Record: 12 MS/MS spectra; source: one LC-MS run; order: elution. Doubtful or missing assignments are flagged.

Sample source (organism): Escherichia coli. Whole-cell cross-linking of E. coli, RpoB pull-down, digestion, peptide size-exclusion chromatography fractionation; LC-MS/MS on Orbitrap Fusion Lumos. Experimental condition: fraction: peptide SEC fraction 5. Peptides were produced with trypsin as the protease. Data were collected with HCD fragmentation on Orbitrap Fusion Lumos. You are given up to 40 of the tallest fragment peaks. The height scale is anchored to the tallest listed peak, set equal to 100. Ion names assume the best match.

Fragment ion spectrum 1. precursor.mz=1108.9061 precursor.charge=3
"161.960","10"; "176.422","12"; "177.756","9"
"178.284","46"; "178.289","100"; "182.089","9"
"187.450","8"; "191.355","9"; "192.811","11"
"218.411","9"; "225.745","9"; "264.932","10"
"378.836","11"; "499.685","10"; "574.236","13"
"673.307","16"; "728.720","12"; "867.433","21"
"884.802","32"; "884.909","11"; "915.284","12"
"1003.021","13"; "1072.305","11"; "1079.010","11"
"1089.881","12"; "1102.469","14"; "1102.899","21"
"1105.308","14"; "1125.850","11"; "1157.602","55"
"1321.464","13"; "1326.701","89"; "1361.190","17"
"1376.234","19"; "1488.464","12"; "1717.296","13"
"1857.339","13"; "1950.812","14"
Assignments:
y25^2	1326.701
y22^2	1157.602
prec-H2O^3	1102.899
y26^2	1376.234
b6	673.307
b5	574.236
Top hit: ESVEEVPLQPVNPHSANRPPVVSDAAPDFVK
Assignment confidence: about even, 60%

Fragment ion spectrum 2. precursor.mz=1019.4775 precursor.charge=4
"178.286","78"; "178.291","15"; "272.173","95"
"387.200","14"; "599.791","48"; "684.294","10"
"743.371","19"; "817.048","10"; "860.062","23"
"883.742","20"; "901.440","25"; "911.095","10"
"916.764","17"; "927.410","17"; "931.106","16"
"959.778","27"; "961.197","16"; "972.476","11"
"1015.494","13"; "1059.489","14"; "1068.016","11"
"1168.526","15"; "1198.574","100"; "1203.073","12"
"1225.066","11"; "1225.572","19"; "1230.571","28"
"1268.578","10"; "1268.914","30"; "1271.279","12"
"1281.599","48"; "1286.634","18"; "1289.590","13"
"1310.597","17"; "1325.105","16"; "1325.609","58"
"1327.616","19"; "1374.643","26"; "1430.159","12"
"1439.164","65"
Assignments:
y11	1198.574
y2	272.173
b25^2	1439.164
y11^2	599.791
b34^3 isotope	1268.914
y33^3	1230.571
b25^3	959.778
b24^2	1374.643
y8	901.440
b22^3	860.062
b23^3	883.742
y12	1327.616
y6	743.371
b21^2 isotope	1225.572
y12-NH3	1310.597
b24^3	916.764
b23^2	1325.105
b20^2	1168.526
y3	387.200
y19-NH3^2	1059.489
b22^2	1289.590
b25-H2O^2	1430.159
y9	972.476
b21^2	1225.066
b34^3	1268.578
b21^3	817.048
Top hit: EQKTPEGQAPEEIIM[+15.9949]DQHEEIEAVEPEASAEQVDPR
Assignment confidence: highly likely, 90%
Explained intensity: 68%

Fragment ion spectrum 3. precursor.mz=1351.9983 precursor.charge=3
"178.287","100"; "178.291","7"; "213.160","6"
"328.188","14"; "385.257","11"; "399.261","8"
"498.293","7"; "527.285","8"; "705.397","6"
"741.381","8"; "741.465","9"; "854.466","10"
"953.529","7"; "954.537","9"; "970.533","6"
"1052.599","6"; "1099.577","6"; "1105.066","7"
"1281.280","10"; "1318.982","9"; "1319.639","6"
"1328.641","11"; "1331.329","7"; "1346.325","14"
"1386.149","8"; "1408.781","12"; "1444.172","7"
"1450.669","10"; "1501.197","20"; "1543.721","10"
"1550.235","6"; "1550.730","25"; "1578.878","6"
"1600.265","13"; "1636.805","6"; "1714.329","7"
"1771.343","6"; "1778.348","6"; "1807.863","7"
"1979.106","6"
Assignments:
prec-NH3^3	1346.325
b3	328.188
y13	1408.781
y3	385.257
b8	854.466
y35^3	1281.280
y6	741.465
b7	741.381
b5	498.293
b9	953.529
b10	1052.599
y10	1099.577
y9	970.533
b2	213.160
Top hit: LVDVAQDLVVTEDDC[+57.0215]GTHEGIM[+15.9949]MTPVIEGGDVKEPLR
Assignment confidence: about even, 50%
Alternative assignments: LVDVAQDLVVTEDDC[+57.0215]GTHEGIMM[+15.9949]TPVIEGGDVKEPLR (about even, 40%)
Same sequence; the site is what is uncertain.

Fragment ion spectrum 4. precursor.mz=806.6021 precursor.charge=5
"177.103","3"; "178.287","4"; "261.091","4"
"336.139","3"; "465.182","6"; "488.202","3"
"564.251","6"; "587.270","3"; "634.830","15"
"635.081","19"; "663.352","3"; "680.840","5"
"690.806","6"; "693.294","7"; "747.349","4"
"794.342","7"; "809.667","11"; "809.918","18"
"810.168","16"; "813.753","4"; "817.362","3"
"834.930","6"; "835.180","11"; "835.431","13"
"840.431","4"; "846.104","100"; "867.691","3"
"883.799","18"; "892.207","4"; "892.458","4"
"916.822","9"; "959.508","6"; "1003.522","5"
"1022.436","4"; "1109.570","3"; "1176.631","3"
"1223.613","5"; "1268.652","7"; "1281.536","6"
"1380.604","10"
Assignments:
y23^3	846.104
y24^3	883.799
b12	1380.604
y25^3	916.822
b7	794.342
b6	693.294
y23^2	1268.652
b11	1281.536
b4	465.182
b5	564.251
y26^3	959.508
y10	1223.613
y11^2	680.840
y22^3	813.753
internal ME	261.091
b9	1022.436
a2	177.103
b3	336.139
internal PMMQ	488.202
internal PMMQV	587.270
y9	1109.570
Top hit: GFMEVETPMMQVIPGGAAARPFITHHNALDLDMYLR
Assignment confidence: highly likely, 90%
Explained intensity: 59%

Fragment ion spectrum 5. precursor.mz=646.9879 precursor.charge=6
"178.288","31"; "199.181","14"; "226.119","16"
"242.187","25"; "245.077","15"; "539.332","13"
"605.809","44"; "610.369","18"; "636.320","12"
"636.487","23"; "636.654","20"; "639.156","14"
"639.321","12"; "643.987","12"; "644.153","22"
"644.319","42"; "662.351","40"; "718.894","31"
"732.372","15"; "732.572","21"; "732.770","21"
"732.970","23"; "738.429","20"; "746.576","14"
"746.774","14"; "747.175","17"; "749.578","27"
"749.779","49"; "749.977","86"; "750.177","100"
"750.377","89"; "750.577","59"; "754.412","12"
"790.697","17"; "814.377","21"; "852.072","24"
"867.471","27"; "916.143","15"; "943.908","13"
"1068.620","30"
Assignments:
y11^2	605.809
prec-NH3^6 isotope	644.319
y12^2	662.351
y13^2	718.894
y8	867.471
y2-H2O	242.187
b22^3	852.072
prec-CH4SO^6 isotope	636.487
prec-NH3^6	644.153
b21^3	814.377
prec-CH4SO^6 2nd isotope	636.654
y7	738.429
y6	610.369
b20^3	790.697
y5	539.332
prec-H2O^6	643.987
y14^2	754.412
prec-CH4SO^6	636.320
Top hit: MSM[+15.9949]GHEVVGHWFNEEVKENLALLDEVEQAAHALK
Assignment confidence: about even, 40%
Alternative assignments: M[+15.9949]SMGHEVVGHWFNEEVKENLALLDEVEQAAHALK (less likely, 20%)
Same sequence; the site is what is uncertain.

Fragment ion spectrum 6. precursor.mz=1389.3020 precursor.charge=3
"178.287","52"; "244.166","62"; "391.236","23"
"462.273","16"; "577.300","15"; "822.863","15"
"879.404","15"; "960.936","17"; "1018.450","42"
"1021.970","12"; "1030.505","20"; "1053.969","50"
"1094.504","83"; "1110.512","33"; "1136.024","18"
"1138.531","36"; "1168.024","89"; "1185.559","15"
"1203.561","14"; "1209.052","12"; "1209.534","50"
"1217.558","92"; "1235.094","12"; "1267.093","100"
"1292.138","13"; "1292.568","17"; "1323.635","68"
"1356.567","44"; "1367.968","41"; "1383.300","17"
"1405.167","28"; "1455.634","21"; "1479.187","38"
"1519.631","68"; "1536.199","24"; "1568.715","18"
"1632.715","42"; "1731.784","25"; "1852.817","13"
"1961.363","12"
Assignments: no assignments
Top hit: unidentified

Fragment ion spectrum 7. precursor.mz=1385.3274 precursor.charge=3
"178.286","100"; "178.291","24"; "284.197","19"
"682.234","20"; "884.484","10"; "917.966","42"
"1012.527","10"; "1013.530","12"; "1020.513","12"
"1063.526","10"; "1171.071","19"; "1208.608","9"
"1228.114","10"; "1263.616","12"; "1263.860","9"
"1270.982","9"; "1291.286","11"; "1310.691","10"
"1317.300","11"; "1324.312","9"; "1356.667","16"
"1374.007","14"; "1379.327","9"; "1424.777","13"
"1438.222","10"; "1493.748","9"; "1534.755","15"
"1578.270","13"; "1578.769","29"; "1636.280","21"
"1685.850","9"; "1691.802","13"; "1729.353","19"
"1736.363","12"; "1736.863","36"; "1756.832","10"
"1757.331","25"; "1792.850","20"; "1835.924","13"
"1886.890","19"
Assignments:
y33^2	1736.863
b5	682.234
y9 isotope	1013.530
y9	1012.527
y12	1310.691
Top hit: C[+57.0215]MDQFPVDVYQGGAGTSVNM[+15.9949]NTNEVLANIGLELMGHQK
Assignment confidence: about even, 60%
Likely co-fragmented peptide: LAVVSTANQDSPLMGEAISGASGFPIM[+15.9949]GLDVWEHAYYLK, 3+, precursor 1385.35. Ions: b3 284.197, b9 884.484, y9 1208.608, y12 1493.748

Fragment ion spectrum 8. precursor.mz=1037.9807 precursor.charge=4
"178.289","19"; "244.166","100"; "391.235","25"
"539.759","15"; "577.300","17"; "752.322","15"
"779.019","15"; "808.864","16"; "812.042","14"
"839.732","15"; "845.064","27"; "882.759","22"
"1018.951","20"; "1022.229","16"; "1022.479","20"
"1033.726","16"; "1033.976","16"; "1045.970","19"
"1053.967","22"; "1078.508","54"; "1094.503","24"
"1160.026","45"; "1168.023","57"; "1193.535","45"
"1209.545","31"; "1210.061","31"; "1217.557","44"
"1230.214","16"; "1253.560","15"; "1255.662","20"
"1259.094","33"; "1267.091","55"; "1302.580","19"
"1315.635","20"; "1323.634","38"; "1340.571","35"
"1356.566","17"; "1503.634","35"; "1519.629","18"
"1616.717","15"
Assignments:
y2	244.166
b20^2	1168.023
b22^2	1267.091
y9	1078.508
y10	1193.535
b21^2	1217.557
b23^2	1323.634
y11	1340.571
y12	1503.634
b22^3	845.064
y3	391.235
b18^2	1053.967
b23^3	882.759
b33^3	1302.580
y5	577.300
prec-NH3^4 isotope	1033.976
y13^2	808.864
prec-NH3^4	1033.726
y12^2	752.322
b20^3	779.019
b32^3	1253.560
y9^2	539.759
y13	1616.717
b21^3	812.042
Top hit: TYLNGDHVTHPDFM[+15.9949]LYDALDVVLYM[+15.9949]DPMC[+57.0215]LDAFPK
Assignment confidence: highly likely, 90%
Explained intensity: 67%

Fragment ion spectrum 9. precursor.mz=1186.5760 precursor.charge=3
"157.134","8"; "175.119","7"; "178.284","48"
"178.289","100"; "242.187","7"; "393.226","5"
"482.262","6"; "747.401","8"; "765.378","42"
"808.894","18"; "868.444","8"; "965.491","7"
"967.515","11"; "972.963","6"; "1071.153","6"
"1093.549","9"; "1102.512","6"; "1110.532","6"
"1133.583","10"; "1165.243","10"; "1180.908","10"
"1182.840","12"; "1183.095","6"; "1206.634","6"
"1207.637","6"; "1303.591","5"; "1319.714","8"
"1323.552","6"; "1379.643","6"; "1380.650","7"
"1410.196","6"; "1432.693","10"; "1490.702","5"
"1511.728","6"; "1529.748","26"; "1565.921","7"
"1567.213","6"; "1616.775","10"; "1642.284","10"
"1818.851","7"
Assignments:
y14^2	765.378
y14	1529.748
y15^2	808.894
prec-NH3^3	1180.908
prec-CH4SO^3	1165.243
y13	1432.693
y10	1133.583
y15	1616.775
b9	1093.549
b11	1319.714
y6	747.401
b8	965.491
y17	1818.851
b10 isotope	1207.637
y14-H2O	1511.728
y25^2	1410.196
b10	1206.634
Top hit: DMIQNHLLQILC[+57.0215]M[+15.9949]IAMSPPSDLSADSIRDEK
Assignment confidence: more likely than not, 80%
Alternative assignments: DMIQNHLLQILC[+57.0215]MIAM[+15.9949]SPPSDLSADSIRDEK (less likely, 5%)
Same sequence; the site is what is uncertain.

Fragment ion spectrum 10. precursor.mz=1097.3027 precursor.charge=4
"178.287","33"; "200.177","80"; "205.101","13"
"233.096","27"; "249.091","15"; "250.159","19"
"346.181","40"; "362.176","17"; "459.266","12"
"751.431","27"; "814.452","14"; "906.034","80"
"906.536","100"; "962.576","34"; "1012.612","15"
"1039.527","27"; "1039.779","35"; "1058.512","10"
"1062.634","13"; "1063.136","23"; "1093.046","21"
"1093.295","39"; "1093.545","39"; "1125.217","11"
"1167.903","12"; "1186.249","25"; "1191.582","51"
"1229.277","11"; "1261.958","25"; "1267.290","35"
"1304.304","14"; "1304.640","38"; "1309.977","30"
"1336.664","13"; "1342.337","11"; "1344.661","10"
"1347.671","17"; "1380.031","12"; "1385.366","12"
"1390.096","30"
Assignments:
y30^3	1191.582
b3	346.181
prec-NH3^4 isotope	1093.295
prec-NH3^4 2nd isotope	1093.545
y32^3	1267.290
y33^3	1309.977
b2	233.096
prec-NH3^4	1093.046
y34^3	1347.671
b7	814.452
a2	205.101
b4	459.266
y29^3	1167.903
y35^3	1385.366
y31^3	1229.277
y28^3	1125.217
y26^3	1058.512
y22^2	1344.661
Top hit: TMLLQNIAQSIAYNHPDC[+57.0215]VLM[+15.9949]VLLIDERPEEVTEMQR
Assignment confidence: about even, 45%
Alternative assignments: TMLLQNIAQSIAYNHPDC[+57.0215]VLMVLLIDERPEEVTEM[+15.9949]QR (about even, 45%)
Same sequence; the site is what is uncertain.

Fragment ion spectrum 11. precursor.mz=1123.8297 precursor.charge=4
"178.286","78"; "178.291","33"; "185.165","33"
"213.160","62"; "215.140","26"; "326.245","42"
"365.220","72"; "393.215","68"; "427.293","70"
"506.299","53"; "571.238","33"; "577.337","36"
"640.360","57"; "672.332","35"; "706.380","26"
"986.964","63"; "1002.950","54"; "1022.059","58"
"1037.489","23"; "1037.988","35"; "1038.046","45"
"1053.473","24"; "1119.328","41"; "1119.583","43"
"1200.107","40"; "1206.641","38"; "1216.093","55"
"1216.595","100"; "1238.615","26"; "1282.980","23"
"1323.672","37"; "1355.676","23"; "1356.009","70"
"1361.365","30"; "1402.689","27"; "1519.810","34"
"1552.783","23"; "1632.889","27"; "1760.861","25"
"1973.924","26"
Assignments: no assignments
Top hit: no reliable match

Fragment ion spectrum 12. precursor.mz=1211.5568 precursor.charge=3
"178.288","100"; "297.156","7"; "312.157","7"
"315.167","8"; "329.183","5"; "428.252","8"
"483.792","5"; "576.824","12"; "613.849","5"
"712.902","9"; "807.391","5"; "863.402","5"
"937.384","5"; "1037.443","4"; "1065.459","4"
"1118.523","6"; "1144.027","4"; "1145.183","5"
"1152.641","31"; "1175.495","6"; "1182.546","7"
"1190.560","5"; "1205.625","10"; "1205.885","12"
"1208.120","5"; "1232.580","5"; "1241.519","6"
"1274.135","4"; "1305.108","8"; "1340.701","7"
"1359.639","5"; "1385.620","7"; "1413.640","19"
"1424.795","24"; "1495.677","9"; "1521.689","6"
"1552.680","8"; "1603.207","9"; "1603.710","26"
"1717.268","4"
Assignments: no assignments
Top hit: no peptide assigned